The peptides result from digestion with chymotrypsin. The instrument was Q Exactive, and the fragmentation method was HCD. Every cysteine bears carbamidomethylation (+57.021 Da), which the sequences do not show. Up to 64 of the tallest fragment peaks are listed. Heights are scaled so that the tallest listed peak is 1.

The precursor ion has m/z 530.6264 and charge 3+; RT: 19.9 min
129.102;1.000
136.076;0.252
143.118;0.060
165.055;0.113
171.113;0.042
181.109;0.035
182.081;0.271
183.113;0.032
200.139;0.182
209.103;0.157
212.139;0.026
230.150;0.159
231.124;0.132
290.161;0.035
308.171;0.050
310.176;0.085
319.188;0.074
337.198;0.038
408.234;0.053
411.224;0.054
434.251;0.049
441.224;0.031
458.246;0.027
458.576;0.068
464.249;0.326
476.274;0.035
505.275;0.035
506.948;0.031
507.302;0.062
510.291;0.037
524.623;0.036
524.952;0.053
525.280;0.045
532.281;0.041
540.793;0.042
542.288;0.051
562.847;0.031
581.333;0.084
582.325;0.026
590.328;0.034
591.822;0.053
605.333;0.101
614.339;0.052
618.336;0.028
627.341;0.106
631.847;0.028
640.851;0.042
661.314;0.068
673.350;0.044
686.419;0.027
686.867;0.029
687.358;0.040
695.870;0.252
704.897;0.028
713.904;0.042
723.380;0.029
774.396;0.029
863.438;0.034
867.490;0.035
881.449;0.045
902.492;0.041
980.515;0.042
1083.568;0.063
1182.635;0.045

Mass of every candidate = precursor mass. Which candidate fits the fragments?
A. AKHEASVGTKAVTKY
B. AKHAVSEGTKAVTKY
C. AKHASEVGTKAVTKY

B, AKHAVSEGTKAVTKY.

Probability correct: 0.99
Identified fragments: 182.081: y1; 310.176: y2; 411.224: y3; 510.291: y4; 581.333: y5; 867.490: y8; 434.251: y8 2+; 1083.568: y10; 542.288: y10 2+; 1182.635: y11; 591.822: y11 2+; 627.341: y12 2+; 695.870: y13 2+; 464.249: y13 3+; 506.948: y14 3+; 200.139: b2; 337.198: b3; 408.234: b4; 507.302: b5; 723.380: b7; 881.449: b9; 441.224: b9 2+; 505.275: b10 2+; 540.793: b11 2+; 590.328: b12 2+; 640.851: b13 2+; 704.897: b14 2+; 618.336: y12-H2O 2+; 686.867: y13-H2O 2+; 687.358: y13-NH3 2+; 183.113: b2-NH3; 319.188: b3-H2O; 863.438: b9-H2O; 532.281: b11-NH3 2+; 631.847: b13-H2O 2+; 524.623: precursor-H2O 3+; 524.952: precursor-NH3 3+; 143.118: internal-AV-CO; 171.113: internal-AV; 181.109: internal-HA-CO; 209.103: internal-HA; 212.139: internal-TK-H2O; 230.150: internal-TK; 308.171: internal-HAV; 136.076: immonium Y